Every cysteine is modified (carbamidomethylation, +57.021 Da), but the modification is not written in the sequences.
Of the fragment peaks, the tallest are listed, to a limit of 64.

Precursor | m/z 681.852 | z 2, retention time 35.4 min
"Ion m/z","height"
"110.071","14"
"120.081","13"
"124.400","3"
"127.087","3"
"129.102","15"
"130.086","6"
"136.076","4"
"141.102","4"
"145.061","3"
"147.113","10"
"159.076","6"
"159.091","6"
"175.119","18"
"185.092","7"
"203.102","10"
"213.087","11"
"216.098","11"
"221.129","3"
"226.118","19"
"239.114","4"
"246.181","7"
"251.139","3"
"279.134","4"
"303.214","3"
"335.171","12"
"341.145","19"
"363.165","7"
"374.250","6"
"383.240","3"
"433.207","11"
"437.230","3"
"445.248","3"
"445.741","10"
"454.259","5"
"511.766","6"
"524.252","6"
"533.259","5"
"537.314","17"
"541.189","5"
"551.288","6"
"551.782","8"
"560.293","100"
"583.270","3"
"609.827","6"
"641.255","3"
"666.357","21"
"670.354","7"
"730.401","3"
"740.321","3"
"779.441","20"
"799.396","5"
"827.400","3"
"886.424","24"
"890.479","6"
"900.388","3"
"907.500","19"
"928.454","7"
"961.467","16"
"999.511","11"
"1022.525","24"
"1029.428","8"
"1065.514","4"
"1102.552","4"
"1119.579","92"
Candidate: GSVPDQLEYAKR
Estimated probability: 0.99
Elemental formula: C59H95N17O20
Share of listed intensity explained: 61%
Bond coverage: 10 of 11
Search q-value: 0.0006
Measured neutral mass: 1361.689 Da
Order not shown by the fragments: G1-S2
Peak labels:
- 560.293: y9²⁺
- 1119.579: y9
- 1022.525: y8
- 666.357: y5
- 779.441: y6
- 907.500: y7
- 341.145: int(PDQ)
- 226.118: b3-H2O
- 175.119: y1
- 537.314: y4
- 213.087: int(PD)
- 445.741: y7-NH3²⁺
- 551.782: y9-NH3²⁺
- 185.092: int(PD-CO)
- 511.766: y8²⁺
- 551.288: y9-H2O²⁺
- 609.827: y10²⁺
- 890.479: y7-NH3
- 374.250: y3
- 1102.552: y9-NH3
- 136.076: imm. Y
- 583.270: int(PDQLE)
- 445.248: y7-H2O²⁺
- 303.214: y2
- 145.061: b2
Likely also present: LWHTHEWEVK, charge 2, m/z 682.84; its peaks: y1 147.113, y2 246.181, b3 437.230, y6 827.400, y7 928.454, y8 1065.514

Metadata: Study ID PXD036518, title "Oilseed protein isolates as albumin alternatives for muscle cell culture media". The protease here was trypsin. MS/MS on Orbitrap Exploris 480, fragmentation by HCD.